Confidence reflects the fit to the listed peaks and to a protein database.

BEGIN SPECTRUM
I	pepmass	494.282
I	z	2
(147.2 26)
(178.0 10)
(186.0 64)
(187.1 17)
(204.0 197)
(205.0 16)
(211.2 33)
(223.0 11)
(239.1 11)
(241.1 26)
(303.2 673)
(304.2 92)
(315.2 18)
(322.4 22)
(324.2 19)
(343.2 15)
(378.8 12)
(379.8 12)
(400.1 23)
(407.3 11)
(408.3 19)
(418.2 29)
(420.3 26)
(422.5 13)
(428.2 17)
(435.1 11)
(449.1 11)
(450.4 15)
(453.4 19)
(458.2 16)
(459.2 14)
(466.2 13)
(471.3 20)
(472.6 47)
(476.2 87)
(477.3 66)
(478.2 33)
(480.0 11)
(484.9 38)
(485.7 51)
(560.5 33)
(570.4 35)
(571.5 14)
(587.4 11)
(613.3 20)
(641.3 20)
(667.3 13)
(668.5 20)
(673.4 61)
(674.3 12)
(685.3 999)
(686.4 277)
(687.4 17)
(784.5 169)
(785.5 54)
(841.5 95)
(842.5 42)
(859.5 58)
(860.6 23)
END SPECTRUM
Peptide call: [+57.0215]-TRLAADVGK (medium)
Fragment matches:
- 147.2: y1 +K
- 204.0: y2 +G
- 303.2: y3 +V
- 418.2: y4 +D
- 560.5: y6 +AA
- 673.4: y7 +L
- 570.4: b5
- 685.3: b6 +D
- 784.5: b7 +V
- 841.5: b8 +G
- 571.5: b5 iso1
- 674.3: y7 iso1
- 686.4: b6 iso1
- 785.5: b7 iso1
- 842.5: b8 iso1

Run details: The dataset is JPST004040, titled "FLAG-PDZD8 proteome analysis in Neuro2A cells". This one is from Mus musculus. The sample: strain: Neuro2A; material: cells; extract: anti-FLAG immunoprecipitate, SDS-PAGE gel. The protease here was trypsin. Source instrument: LTQ Orbitrap. MS2 resolution: low (0.5 m/z tolerance).